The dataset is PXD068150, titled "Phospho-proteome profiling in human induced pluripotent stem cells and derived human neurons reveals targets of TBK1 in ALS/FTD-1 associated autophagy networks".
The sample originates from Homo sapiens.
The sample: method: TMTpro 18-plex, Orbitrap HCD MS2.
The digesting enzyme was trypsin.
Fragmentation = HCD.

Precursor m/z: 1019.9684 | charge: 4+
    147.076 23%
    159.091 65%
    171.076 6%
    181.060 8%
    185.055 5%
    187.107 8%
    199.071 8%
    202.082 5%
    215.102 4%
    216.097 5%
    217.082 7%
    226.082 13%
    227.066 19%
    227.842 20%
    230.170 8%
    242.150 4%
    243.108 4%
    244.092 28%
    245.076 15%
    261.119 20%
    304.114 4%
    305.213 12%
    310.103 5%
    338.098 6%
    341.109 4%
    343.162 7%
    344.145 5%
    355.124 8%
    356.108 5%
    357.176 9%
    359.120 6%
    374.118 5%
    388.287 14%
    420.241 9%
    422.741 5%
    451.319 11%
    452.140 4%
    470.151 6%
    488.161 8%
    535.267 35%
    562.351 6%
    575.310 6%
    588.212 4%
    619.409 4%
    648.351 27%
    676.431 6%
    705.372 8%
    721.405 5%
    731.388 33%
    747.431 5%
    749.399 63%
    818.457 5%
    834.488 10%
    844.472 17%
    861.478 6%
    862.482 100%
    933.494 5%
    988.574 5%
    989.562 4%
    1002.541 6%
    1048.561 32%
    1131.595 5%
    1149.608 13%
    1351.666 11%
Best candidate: (tmtpro)-DN(deam)LTLWTSDM(ox)QGDGEEQNK(tmtpro)EALQDVEDENQ
Estimated confidence: 90%
Modifications: a TMTpro tag on the N-terminus, deamidation on N2, oxidation on M10 and a TMTpro tag on K19
Formula: C156[13C]14H264N40[15N]4O69S
Matched intensity: 76%
Bond coverage: 10 of 29
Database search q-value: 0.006
Source protein: 14-3-3 protein epsilon (YWHAE, P62258)
Protein's organism: Homo sapiens
Order not fixed by the main ion series: S8-D9, M10-E28
Identified fragments:
- y1, 147.076
- W immonium, 159.091
- int DV-CO, 187.107
- int DV, 215.102
- int ED-CO, 217.082
- int ED-H2O, 227.066
- int LQ, 242.150
- y2-H2O, 243.108
- y2-NH3, 244.092
- int ED, 245.076
- y2, 261.119
- int TSD, 304.114
- tag ion, 305.213
- int DEN-H2O, 341.109
- int QDV, 343.162
- int DVE, 344.145
- int EDE-H2O, 356.108
- int LQD, 357.176
- int DEN, 359.120
- int EDE, 374.118
- b1, 420.241
- y4-NH3, 488.161
- b2, 535.267
- int K(tmtpro)E, 562.351
- b3, 648.351
- a4, 721.405
- b4-H2O, 731.388
- int NK(tmtpro)EA, 747.431
- b4, 749.399
- a5, 834.488
- b5-H2O, 844.472
- b5, 862.482
- b6, 1048.561
- b7-H2O, 1131.595
- b7, 1149.608
- b9, 1351.666